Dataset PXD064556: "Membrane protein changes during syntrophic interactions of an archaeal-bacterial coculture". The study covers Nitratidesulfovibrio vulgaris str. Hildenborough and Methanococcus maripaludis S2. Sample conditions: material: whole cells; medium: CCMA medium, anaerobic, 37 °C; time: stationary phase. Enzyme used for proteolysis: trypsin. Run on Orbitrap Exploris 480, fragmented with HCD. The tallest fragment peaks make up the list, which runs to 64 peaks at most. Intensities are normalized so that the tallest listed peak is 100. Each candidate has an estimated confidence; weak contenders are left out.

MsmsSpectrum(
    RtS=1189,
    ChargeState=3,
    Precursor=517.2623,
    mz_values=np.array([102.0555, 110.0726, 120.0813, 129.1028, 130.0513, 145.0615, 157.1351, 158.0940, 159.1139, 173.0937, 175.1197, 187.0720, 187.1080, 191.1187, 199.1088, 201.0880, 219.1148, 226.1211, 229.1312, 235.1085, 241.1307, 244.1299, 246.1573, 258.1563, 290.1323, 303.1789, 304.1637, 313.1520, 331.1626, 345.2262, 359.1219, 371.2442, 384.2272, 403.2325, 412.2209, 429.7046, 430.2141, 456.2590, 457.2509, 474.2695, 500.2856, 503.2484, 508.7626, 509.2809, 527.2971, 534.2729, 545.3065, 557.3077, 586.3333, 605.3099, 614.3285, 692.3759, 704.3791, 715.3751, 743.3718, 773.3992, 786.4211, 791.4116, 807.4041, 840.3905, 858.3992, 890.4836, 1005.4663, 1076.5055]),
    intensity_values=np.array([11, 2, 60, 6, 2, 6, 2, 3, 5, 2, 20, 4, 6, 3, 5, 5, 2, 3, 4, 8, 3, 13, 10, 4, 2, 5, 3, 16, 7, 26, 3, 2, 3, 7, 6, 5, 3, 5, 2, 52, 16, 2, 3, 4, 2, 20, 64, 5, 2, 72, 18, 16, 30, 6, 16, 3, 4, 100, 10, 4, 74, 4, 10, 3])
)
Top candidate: TRIEGGEDFAEVAR
Probability: 0.99
Other possibilities: -
Mods: none
Elemental formula: C65H104N20O24
Matched intensity: 57%
Bonds covered: 12 of 13
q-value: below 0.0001
Taxon: Nitratidesulfovibrio vulgaris
Precursor neutral mass: 1548.765 Da
Stretches of unproven order: T1-R2
Identified fragments:
mz,ion
102.0555,immonium E
120.0813,immonium F
158.0940,y1-NH3
173.0937,int(AE-CO)
175.1197,y1
187.0720,int(EG)
191.1187,int(FA-CO)
201.0880,int(AE)
219.1148,int(FA)
229.1312,y2-NH3
241.1307,b2-NH3
246.1573,y2
258.1563,b2
345.2262,y3
359.1219,int(GGED)
371.2442,b3
429.7046,b8++
456.2590,y4-H2O
474.2695,y4
500.2856,b4
527.2971,y5-H2O
545.3065,y5
557.3077,b5
586.3333,a6
614.3285,b6
692.3759,y6
715.3751,a7
743.3718,b7
807.4041,y7
840.3905,b8-H2O
858.3992,b8
1005.4663,b9
1076.5055,b10
Probable second peptide in the scan: SGVSVAMVER (2+, m/z 517.77): b2 145.0615, b3 244.1299, y2 304.1637, b4 331.1626, y3 403.2325, y4 534.2729, y5 605.3099, y6 704.3791, y7 791.4116, y8 890.4836